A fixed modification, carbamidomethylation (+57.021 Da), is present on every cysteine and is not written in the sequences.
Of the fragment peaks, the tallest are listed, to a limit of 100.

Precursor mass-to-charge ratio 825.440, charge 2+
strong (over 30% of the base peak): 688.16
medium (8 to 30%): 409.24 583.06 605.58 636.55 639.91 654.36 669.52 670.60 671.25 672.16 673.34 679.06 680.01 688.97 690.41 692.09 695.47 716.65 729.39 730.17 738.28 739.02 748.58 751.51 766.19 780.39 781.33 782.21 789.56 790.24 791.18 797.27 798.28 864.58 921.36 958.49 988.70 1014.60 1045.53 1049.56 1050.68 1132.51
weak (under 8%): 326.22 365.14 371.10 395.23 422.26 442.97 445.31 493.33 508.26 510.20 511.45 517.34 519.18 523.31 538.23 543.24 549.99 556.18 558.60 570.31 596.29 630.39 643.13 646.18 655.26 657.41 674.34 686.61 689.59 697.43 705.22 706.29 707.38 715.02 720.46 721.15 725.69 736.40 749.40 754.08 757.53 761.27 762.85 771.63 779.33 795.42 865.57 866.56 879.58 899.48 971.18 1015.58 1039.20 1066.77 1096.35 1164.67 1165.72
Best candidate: SSTPLDGKLDIQFTK
How sure: confident, 99%
Modifications: none; Chemical formula: C73H120N18O25; Theoretical neutral mass: 1648.8672 Da; Matched intensity: 23%; Backbone bonds with an ion: 9 of 14; From protein: Cytoskeleton-associated protein CAP5.5 (TCDM_05540, V5DES7); Residues: 655-669; Neutral mass: 1648.865 Da; Residues the ladder does not order: S2-T3, P4-L5, G7-K8, F13-K15
Peak labels:
  395.23 y3
  523.31 y4
  636.55 y5
  751.51 y6
  864.58 y7
  1049.56 y9
  1164.67 y10
  583.06 y10 2+
  688.16 y12 2+
  782.21 y14 2+
  899.48 b9
  1014.60 b10
  865.57 y7 iso1
  1015.58 b10 iso1

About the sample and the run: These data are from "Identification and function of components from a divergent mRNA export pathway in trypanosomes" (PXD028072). The origin of the sample is Trypanosoma cruzi Dm28c. Experimental condition: strain: Dm28c; genotype: wild type. Digestion enzyme: trypsin. Acquired on LTQ Orbitrap XL ETD. Fragment tolerance: 0.5 m/z.